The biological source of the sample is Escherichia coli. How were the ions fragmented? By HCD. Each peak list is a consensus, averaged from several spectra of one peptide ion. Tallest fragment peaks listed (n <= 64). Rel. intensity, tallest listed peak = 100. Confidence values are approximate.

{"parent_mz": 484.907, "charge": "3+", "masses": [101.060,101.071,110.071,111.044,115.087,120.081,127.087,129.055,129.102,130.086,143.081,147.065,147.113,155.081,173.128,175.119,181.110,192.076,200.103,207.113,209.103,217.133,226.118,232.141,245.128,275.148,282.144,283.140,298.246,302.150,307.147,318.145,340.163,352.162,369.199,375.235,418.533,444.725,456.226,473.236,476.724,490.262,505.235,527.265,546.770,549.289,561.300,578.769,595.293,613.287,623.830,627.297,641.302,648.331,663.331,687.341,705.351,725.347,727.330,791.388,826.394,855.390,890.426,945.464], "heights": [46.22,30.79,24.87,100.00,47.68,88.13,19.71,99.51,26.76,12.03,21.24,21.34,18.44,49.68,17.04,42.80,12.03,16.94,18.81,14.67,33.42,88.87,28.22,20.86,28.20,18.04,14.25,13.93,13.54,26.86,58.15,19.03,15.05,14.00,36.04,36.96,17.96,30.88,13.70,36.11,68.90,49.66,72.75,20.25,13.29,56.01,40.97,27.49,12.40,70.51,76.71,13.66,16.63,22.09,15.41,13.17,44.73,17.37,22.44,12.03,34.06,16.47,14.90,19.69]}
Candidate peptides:
1) FSTVQGGAGSADTVR (confident)
Modified residues: none | Molecular formula: C60H97N19O23 | Intensity explained: 22% | Backbone bonds with an ion: 7 of 14 | Protein match: Catalase HPII (katE, P21179) | Location: 166-180 | Order taken from the database: F1-Q5, G6-A8, T13-V14
Fragment annotation: {"imm. Q": 101.071, "imm. F": 120.081, "y1": 175.119, "a2": 207.113, "b3-H2O": 318.145, "y3": 375.235, "y4-NH3": 473.236, "y4": 490.262, "y5": 561.300, "y6": 648.331, "y7-H2O": 687.341, "y7": 705.351, "y10": 890.426}